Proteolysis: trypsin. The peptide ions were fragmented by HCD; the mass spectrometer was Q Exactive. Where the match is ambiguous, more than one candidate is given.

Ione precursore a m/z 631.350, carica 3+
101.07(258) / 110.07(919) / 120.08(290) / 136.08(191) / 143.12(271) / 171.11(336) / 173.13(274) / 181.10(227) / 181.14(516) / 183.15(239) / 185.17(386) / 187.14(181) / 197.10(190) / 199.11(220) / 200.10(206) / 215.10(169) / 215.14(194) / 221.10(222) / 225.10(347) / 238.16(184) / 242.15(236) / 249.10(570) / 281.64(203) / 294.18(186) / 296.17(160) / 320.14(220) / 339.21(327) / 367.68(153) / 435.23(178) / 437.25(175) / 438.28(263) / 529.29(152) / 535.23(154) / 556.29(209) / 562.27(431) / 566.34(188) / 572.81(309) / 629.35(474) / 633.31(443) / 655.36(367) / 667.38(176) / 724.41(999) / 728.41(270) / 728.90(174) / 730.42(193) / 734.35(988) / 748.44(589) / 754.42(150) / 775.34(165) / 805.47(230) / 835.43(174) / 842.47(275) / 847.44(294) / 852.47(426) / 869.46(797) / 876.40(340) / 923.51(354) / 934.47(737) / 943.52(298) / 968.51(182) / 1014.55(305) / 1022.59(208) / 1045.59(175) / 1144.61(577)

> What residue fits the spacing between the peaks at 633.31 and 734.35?
The residue matching the gap of 101.04 is threonine (T), residue mass 101.05.

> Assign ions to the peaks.
immonium H = 110.07; y(1) = 181.14; a(2) = 185.17; y(4)^2 = 281.64; y(2) = 296.17; y(6)^2 = 367.68; b(4) = 437.25; y(4) = 562.27; y(10)^2 = 572.81; y(11)^2 = 629.35; y(5) = 633.31; y(13)^2 = 728.41; b(7)-H2O = 730.42; y(6) = 734.35; b(7) = 748.44; y(7) = 847.44; y(8) = 934.47; y(10) = 1144.61

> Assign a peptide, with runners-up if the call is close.
1. VISHPTLPISITAHEDR(+6.02) 99%